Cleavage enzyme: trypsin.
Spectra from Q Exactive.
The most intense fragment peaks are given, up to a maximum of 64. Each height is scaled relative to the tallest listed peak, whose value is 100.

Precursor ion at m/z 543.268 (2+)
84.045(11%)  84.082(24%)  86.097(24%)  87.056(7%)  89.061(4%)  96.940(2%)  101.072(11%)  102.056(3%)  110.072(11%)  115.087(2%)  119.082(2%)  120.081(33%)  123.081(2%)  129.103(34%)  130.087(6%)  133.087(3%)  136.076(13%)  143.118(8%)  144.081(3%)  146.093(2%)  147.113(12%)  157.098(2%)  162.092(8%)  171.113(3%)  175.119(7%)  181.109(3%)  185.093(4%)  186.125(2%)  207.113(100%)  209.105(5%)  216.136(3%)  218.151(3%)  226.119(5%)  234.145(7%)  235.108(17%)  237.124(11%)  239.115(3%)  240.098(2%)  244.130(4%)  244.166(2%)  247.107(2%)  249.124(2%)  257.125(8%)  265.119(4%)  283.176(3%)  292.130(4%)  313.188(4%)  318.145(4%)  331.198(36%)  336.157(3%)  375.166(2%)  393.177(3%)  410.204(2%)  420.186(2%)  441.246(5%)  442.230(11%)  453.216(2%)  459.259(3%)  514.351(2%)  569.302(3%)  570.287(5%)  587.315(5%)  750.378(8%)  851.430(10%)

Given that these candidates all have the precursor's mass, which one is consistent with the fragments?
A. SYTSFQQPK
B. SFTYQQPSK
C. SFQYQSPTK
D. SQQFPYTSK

The peptide is SFTYQQPSK (B).

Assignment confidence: confident, 99%
Peaks accounted for: y1 = 147.113; y2 = 234.145; y3 = 331.198; y4 = 459.259; y5 = 587.315; y6 = 750.378; y7 = 851.430; b2 = 235.108; b3 = 336.157; y1-18 = 129.103; y1-17 = 130.087; y2-18 = 216.136; y3-18 = 313.188; y4-18 = 441.246; y4-17 = 442.230; y5-18 = 569.302; y5-17 = 570.287; b3-18 = 318.145; a2 = 207.113; int. PS-28 = 157.098; int. PS = 185.093; int. QP = 226.119; int. TY-28 = 237.124; int. TY-18 = 247.107; int. FT = 249.124; int. QQ = 257.125; int. TY = 265.119; int. YQ = 292.130; int. TYQ-18 = 375.166; int. TYQ = 393.177; int. YQQ = 420.186; imm. Q-17 = 84.045; imm. K-17 = 84.082; imm. Q = 101.072; imm. F = 120.081; imm. Y = 136.076